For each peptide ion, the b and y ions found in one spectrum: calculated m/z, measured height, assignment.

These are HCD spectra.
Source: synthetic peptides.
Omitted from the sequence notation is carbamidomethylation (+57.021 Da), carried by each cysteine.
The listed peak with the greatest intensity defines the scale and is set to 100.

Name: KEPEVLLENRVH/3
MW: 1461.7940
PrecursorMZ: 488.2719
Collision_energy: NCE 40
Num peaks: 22
156.077 72 y1+
255.145 12 y2+
258.145 26 b2+
263.148 6 y4++
327.670 3 y5++
355.198 1 b3+
384.212 11 y6++
411.246 17 y3+
440.754 6 y7++
484.240 20 b4+
490.288 3 y8++
525.289 70 y4+
554.809 1 y9++
583.309 39 b5+
603.336 4 y10++
654.332 100 y5+
696.393 10 b6+
767.416 99 y6+
880.500 54 y7+
979.568 25 y8+
1052.562 1 b9+
1108.611 11 y9+

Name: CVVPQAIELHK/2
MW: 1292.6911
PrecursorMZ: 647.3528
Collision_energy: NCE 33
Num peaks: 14
147.113 18 y1+
260.106 100 b2+
284.172 9 y2+
359.175 21 b3+
397.256 6 y3+
468.269 24 y8++
517.803 5 y9++
526.298 8 y4+
574.300 1 b10++
639.382 4 y5+
710.420 10 y6+
838.478 4 y7+
935.531 75 y8+
1034.599 12 y9+

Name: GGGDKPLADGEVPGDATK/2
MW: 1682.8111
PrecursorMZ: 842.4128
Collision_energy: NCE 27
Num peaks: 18
147.113 9 y1+
248.160 13 y2+
287.099 9 b4+
319.198 15 y3+
415.194 20 b5+
588.299 96 y6+
635.320 9 y13++
687.367 15 y7+
696.367 16 b8+
699.367 44 y14++
811.394 27 b9+
873.431 30 y9+
988.458 13 y10+
997.458 16 b11+
1059.495 13 y11+
1096.527 69 b12+
1269.632 100 y13+
1365.628 11 b15+

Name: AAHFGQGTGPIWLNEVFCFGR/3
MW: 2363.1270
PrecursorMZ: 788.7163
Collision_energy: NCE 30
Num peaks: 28
175.119 6 y1+
232.140 13 y2+
280.140 13 b3+
343.658 2 y5++
379.209 14 y3+
427.209 8 b4+
462.720 11 b10++
484.230 2 b5+
519.262 9 b11++
539.240 32 y4+
612.289 39 b6+
612.301 39 b12++
668.844 10 b13++
686.308 89 y5+
725.865 3 b14++
769.385 4 y12++
770.358 12 b8+
785.376 56 y6+
790.386 14 b15++
827.379 29 b9+
839.920 2 b16++
914.419 33 y7+
1028.462 100 y8+
1037.516 77 b11+
1141.546 33 y9+
1223.596 18 b12+
1327.625 17 y10+
1336.680 7 b13+

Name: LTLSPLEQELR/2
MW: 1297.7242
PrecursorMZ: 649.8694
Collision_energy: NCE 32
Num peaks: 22
175.119 4 y1+
215.139 25 b2+
288.203 6 y2+
328.223 2 b3+
394.219 1 y6++
415.255 7 b4+
417.246 2 y3+
442.745 47 y7++
486.261 11 y8++
512.308 1 b5+
542.803 1 y9++
545.304 9 y4+
593.327 1 y10++
625.392 1 b6+
674.347 13 y5+
787.431 10 y6+
882.493 1 b8+
884.484 100 y7+
971.516 50 y8+
1011.536 1 b9+
1084.600 30 y9+
1185.647 6 y10+

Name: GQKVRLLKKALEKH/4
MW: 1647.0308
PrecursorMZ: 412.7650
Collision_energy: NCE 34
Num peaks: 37
156.077 100 y1+
186.087 11 b2+
263.653 4 y4++
284.172 9 y2+
285.180 3 b5++
285.180 3 y7+++
299.171 3 y5++
341.722 1 b6++
351.241 3 b9+++
360.569 1 y9+++
363.219 4 y6++
374.921 1 b10+++
398.264 1 b7++
412.603 3 y10+++
413.214 8 y3+
427.266 2 y7++
445.626 6 y11+++
455.629 1 b12+++
462.311 2 b8++
483.808 1 y8++
488.324 11 y12+++
498.328 2 b13+++
526.298 7 y4+
540.350 1 y9++
561.877 2 b10++
569.352 1 b5+
597.336 10 y5+
618.401 1 y10++
618.419 1 b11++
667.935 1 y11++
682.436 1 b6+
682.940 1 b12++
725.430 3 y6+
795.520 2 b7+
853.525 1 y7+
923.615 2 b8+
1051.710 1 b9+

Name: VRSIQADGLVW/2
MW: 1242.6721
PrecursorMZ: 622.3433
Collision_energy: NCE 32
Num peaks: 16
205.097 57 y1+
256.177 1 b2+
292.679 1 b5++
304.166 23 y2+
328.198 1 b6++
343.209 1 b3+
385.711 2 b7++
414.222 7 b8++
456.293 3 b4+
470.764 1 b9++
584.352 9 b5+
655.389 4 b6+
770.416 21 b7+
827.437 60 b8+
940.521 100 b9+
1039.589 57 b10+

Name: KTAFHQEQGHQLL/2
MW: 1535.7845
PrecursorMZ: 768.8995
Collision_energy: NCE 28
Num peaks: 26
132.102 3 y1+
230.150 1 b2+
245.186 3 y2+
301.187 2 b3+
373.245 6 y3+
448.255 5 b4+
510.303 5 y4+
545.275 2 y9++
567.325 5 y5+
582.781 23 b10++
585.314 9 b5+
646.810 100 b11++
654.328 7 y11++
695.383 6 y6+
703.352 77 b12++
704.852 9 y12++
713.373 5 b6+
824.426 4 y7+
842.416 6 b7+
952.485 6 y8+
970.474 6 b8+
1027.496 5 b9+
1089.544 9 y9+
1164.554 14 b10+
1236.612 2 y10+
1408.697 1 y12+